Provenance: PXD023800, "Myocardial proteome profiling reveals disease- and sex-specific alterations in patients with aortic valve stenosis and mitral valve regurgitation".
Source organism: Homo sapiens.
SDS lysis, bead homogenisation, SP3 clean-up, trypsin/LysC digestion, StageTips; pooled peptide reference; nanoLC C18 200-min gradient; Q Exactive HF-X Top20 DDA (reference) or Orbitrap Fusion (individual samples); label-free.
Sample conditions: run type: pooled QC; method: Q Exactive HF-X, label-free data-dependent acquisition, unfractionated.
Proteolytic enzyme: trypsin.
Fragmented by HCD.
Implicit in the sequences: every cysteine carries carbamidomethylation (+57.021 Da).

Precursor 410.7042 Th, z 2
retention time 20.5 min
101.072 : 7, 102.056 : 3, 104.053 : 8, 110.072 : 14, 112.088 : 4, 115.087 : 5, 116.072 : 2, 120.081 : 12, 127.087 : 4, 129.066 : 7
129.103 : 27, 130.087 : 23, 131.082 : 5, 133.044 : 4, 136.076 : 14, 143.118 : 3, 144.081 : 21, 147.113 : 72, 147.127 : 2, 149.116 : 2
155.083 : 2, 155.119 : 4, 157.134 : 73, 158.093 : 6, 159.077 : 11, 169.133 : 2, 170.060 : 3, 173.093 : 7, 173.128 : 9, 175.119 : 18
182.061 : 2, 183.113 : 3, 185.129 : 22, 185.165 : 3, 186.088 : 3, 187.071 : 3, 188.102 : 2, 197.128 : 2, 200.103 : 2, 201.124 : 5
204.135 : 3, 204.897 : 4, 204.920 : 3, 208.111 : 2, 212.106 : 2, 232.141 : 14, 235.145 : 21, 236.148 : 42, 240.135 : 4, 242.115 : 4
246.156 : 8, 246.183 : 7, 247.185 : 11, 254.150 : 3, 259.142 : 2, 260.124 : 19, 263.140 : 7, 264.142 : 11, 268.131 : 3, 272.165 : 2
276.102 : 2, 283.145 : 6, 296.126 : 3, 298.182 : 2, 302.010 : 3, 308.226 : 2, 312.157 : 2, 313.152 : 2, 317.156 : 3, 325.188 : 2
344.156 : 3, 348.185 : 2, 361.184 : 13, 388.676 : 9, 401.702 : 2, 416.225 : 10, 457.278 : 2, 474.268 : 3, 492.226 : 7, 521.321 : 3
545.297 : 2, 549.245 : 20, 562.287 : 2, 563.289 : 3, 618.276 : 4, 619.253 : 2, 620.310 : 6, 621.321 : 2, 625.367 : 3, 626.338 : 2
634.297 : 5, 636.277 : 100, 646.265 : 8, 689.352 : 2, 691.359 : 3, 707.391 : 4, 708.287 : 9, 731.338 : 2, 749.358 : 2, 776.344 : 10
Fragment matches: 175.119 [y1] | 232.141 [y2] | 361.184 [y3] | 492.226 [y4] | 549.245 [y5] | 636.277 [y6] | 749.358 [y7] | 185.129 [b2] | 158.093 [y1-NH3] | 344.156 [y3-NH3] | 619.253 [y6-NH3] | 254.150 [b3-H2O] | 157.134 [a2] | 401.702 [p-H2O++] | 276.102 [SGM internal] | 102.056 [immonium E] | 104.053 [immonium M] | 112.088 [immonium R-NH3]
Likeliest peptide: ALSGMEGR
Confidence: firm
Alternative assignments: none close
Modified residues: none
Explained intensity: 35%
Bonds covered: 7 of 7
Source protein: Troponin I, cardiac muscle (TNNI3, P19429)
Position in protein: 197-204
Species: Homo sapiens
Observed mass: 819.394 Da
Order not fixed by the main ion series: none